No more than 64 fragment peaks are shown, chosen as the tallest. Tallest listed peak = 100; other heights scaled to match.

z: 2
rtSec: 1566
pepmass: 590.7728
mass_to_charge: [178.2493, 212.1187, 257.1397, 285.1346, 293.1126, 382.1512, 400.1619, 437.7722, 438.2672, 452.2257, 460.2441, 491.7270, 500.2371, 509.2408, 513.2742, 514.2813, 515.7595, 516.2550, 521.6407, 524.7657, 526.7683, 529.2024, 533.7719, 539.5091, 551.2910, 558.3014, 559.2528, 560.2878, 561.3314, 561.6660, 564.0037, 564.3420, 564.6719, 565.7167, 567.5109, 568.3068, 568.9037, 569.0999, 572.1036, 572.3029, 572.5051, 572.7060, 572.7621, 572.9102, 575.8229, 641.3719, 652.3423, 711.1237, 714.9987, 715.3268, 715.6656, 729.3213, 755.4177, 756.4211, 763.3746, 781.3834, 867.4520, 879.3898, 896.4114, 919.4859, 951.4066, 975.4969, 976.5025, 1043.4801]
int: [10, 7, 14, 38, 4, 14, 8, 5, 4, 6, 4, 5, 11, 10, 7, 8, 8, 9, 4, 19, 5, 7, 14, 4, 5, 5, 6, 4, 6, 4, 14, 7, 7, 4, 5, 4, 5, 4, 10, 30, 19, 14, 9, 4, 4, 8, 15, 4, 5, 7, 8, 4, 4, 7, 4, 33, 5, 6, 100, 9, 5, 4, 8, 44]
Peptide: HFDETVNRY, confident, 99%
Mods: none | Share of listed intensity explained: 46% | Cleavages seen: 7 of 8 | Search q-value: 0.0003 | From protein: Dolichyl-diphosphooligosaccharide--protein glycosyltransferase subunit 1 (RPN1, P04843) | Position in protein: 495-503 | Precursor neutral mass: 1179.531 Da
Assigned peaks: y3 at 452.2257 | y4 at 551.2910 | y5 at 652.3423 | y6 at 781.3834 | y7 at 896.4114 | y8 at 1043.4801 | b2 at 285.1346 | b3 at 400.1619 | b4 at 529.2024 | b6 at 729.3213 | b8^2 at 500.2371 | y6-18 at 763.3746 | y7-17 at 879.3898 | b3-18 at 382.1512 | b8-17^2 at 491.7270 | a2 at 257.1397

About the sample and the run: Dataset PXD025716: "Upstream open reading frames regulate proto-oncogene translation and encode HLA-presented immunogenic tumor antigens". The origin of the sample is Homo sapiens. Immunopeptidome study searching for HLA class I ligands derived from upstream open reading frames (uORFs) in malignant and benign tissues to find tumor-associated antigens. This deposit holds only benign CD34-enriched hematopoietic progenitor cells from five donors, each measured in 3 to 5 technical replicate injections. Enzyme: none (no digestion step). Tandem mass spectra were obtained by CID.